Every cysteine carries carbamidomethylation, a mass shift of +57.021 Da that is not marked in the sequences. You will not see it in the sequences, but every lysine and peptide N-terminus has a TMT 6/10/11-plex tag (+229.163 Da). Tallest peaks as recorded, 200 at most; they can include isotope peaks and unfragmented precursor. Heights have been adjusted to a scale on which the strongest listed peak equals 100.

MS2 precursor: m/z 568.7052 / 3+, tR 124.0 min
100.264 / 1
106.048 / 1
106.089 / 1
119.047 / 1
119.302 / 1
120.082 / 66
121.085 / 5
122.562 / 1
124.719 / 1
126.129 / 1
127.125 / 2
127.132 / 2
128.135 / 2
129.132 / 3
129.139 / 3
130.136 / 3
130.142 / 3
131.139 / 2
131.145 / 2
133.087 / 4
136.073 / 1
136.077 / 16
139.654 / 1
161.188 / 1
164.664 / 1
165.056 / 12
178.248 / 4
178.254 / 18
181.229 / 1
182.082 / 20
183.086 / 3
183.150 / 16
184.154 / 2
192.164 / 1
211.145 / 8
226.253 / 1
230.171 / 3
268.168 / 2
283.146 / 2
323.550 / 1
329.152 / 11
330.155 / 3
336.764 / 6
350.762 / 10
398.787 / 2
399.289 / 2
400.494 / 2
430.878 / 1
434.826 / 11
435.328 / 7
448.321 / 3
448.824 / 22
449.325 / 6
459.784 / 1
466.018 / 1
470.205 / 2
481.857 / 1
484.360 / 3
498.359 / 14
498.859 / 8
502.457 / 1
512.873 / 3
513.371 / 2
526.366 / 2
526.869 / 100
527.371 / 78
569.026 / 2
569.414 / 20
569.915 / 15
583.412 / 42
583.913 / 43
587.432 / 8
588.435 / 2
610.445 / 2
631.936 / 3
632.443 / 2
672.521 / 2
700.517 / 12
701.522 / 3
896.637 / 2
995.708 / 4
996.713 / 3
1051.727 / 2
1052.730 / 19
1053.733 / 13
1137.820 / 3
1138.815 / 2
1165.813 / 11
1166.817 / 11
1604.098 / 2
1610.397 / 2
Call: KIPVVGIPIFY (confidence 99%)
PTMs: only the fixed ones
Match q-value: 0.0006
Taxon: Desulfitobacterium hafniense
Order not fixed by the main ion series: none
Matched peaks:
120.082  imm. F
121.085  imm. F isotope
126.129  reporter
127.125  reporter
127.132  reporter
128.135  reporter
129.132  reporter
129.139  reporter
130.136  reporter
130.142  reporter
131.139  reporter
131.145  reporter
136.077  imm. Y
182.082  y(1)
183.086  y(1) isotope
183.150  internal IP-CO
184.154  internal IP-CO isotope
211.145  internal IP
230.171  whole tag
268.168  internal GIP
329.152  y(2)
330.155  y(2) isotope
350.762  b(2)(2+)
399.289  b(3)(2+)
448.824  b(4)(2+)
449.325  b(4)(2+) isotope
498.359  b(5)(2+)
498.859  b(5)(2+) isotope
526.869  b(6)(2+)
527.371  b(6)(2+) isotope
583.412  b(7)(2+)
583.913  b(7)(2+) isotope
587.432  b(1)
588.435  b(1) isotope
631.936  b(8)(2+)
632.443  b(8)(2+) isotope
672.521  a(2)
700.517  b(2)
701.522  b(2) isotope
896.637  b(4)
995.708  b(5)
996.713  b(5) isotope
1052.730  b(6)
1053.733  b(6) isotope
1137.820  a(7)
1138.815  a(7) isotope
1165.813  b(7)
1166.817  b(7) isotope

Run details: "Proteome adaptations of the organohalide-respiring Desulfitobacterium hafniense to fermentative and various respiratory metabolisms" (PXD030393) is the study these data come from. Material from Desulfitobacterium hafniense DCB-2 was analysed. Recorded for this sample: strain: DCB-2; material: cells; extract: OFF-Gel peptide fraction; fraction: 11. Proteolysis was carried out with trypsin. Peptides were fragmented with HCD and the spectra were recorded on Orbitrap Fusion Lumos.